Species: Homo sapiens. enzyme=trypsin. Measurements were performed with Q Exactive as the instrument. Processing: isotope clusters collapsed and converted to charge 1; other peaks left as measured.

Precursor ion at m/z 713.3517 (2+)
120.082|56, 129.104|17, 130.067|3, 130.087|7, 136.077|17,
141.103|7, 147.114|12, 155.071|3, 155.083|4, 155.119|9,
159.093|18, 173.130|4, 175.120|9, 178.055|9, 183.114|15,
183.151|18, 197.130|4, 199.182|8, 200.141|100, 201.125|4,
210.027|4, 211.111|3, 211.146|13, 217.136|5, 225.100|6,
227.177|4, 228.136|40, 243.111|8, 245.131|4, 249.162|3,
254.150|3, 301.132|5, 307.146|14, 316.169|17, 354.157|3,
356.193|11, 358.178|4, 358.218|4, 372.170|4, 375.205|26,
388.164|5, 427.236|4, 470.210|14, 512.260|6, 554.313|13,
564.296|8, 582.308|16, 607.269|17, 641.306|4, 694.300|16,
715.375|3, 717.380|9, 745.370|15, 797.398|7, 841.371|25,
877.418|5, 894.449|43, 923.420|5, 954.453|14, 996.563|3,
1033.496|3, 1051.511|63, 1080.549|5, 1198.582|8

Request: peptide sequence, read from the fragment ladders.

Neutral precursor mass: 1424.689 Da, from m/z 713.3517 at charge 2+.

Series: y; read from: C-terminus; start: water plus a proton (19.018):
y1 147.114: +128.096 = K
y2 307.146: +160.032 = C(+57.02)
y3 470.210: +163.064 = Y
y4 607.269: +137.059 = H
y5 694.300: +87.031 = S
y6 841.371: +147.071 = F
y7 954.453: +113.082 = L/I
y8 1051.511: +97.058 = P
y9 1198.582: +147.071 = F
Difference between MH+ and the last y ion: 227.11 = a gap, perhaps L/I + N, or Q + V

b series from the N-terminal end, starting value H+ (1.007):
b2 228.136: +227.129 = a gap, perhaps A + R, or L/I + N, or Q + V
b3 375.205: +147.069 = F

These singly charged ions give only part of the sequence: <gap 227.129>FPLFSHYC[Carbamidomethyl]K. I and L are not distinguished.

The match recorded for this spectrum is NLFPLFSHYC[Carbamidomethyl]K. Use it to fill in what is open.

227.129 = NL (calculated 227.127)
Peptide mass: 1424.691 Da (calculated).

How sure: very high
Ion assignments: imm. F 120.082 | y1-H2O 129.104 | y1-NH3 130.087 | imm. Y 136.077 | y1 147.114 | internal-PL-CO 183.151 | a2 200.141 | b2-NH3 211.111 | internal-PL 211.146 | internal-FP-CO 217.136 | internal-SH 225.100 | b2 228.136 | internal-FP 245.131 | internal-HY 301.132 | y2 307.146 | internal-FSH-H2O 354.157 | b3-NH3 358.178 | internal-LFP 358.218 | internal-FSH 372.170 | b3 375.205 | internal-SHY 388.164 | y3 470.210 | internal-PLFSH 582.308 | y4 607.269 | y5 694.300 | internal-PLFSHY 745.370 | y6 841.371 | y7 954.453 | y8-H2O 1033.496 | y8 1051.511 | y9 1198.582